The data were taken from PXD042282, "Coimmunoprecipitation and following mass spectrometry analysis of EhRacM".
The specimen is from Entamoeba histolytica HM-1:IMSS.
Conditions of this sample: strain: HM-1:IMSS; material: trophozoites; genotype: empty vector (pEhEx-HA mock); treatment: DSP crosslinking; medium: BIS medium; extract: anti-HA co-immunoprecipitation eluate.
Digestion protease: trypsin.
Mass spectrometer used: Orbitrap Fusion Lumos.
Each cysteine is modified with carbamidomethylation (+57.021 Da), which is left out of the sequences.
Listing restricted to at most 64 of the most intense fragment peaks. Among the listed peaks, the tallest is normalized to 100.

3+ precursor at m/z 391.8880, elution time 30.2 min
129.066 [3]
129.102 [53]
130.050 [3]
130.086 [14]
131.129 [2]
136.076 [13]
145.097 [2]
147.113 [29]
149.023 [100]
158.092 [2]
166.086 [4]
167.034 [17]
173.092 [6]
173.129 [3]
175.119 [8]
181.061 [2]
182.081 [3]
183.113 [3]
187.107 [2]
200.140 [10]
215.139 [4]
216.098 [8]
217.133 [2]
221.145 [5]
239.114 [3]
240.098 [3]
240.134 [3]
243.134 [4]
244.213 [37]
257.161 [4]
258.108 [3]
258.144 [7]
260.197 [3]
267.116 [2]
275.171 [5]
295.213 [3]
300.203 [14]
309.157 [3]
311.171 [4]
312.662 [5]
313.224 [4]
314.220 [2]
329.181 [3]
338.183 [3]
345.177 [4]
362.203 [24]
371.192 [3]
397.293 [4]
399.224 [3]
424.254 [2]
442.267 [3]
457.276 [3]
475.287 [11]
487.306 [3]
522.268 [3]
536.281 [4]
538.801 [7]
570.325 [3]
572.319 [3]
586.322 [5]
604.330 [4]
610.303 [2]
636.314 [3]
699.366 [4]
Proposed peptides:
- AKIEQELSQK (confidence 0.99)
Mods: none; Monoisotopic mass: 1172.6401 Da; Backbone bonds with an ion: 8 of 9; Taxon: Entamoeba histolytica; Precursor neutral mass: 1172.642 Da
Fragment annotation: y1-H2O at 129.102; y1 at 147.113; y3 at 362.203; y1-NH3 at 130.086; y4 at 475.287; b2 at 200.140; y2-NH3 at 258.144; y3-NH3++ at 173.092; y5-H2O at 586.322; y2 at 275.171; b6 at 699.366; int LSQ-H2O at 311.171; y2-H2O at 257.161; b3 at 313.224; y5 at 604.330; y3-NH3 at 345.177; b3-H2O at 295.213; b4 at 442.267; y4-H2O at 457.276; b2-NH3 at 183.113; b5 at 570.325; int IEQ at 371.192; int LSQ at 329.181; b4-H2O at 424.254